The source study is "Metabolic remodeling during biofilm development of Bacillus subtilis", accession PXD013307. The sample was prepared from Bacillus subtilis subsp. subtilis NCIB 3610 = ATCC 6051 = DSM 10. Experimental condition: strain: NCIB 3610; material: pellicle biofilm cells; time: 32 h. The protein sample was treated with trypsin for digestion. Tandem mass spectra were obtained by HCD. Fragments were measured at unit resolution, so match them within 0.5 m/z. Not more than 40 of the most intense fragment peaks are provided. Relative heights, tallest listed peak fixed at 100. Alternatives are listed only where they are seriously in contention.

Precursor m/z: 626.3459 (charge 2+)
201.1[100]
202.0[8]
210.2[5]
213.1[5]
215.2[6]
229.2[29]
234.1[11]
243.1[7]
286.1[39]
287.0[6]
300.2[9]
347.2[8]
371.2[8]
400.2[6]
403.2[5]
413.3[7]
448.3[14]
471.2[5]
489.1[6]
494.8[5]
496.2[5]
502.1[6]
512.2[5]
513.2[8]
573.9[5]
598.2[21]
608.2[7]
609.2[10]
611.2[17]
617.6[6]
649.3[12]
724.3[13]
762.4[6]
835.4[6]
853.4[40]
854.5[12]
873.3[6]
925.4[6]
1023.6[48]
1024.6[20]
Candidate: DIGIEIYTLSK, high, 99%
Calculated monoisotopic mass: 1250.6758 Da
Precursor mass error: +1.1 ppm
Explained intensity: 68%
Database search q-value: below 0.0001
From protein: L-glutamine--4-(methylsulfanyl)-2-oxobutanoate aminotransferase (mtnE, O31665)
Position in protein: 230-240
Protein's organism: Bacillus subtilis
Precursor neutral mass: 1250.677 Da
Peak labels: 234.1 = y2, 347.2 = y3, 448.3 = y4, 611.2 = y5, 724.3 = y6, 853.4 = y7, 1023.6 = y9, 512.2 = y9^2+, 229.2 = b2, 286.1 = b3, 835.4 = y7-H2O, 201.1 = a2, 371.2 = a4, 854.5 = y7 13C, 1024.6 = y9 13C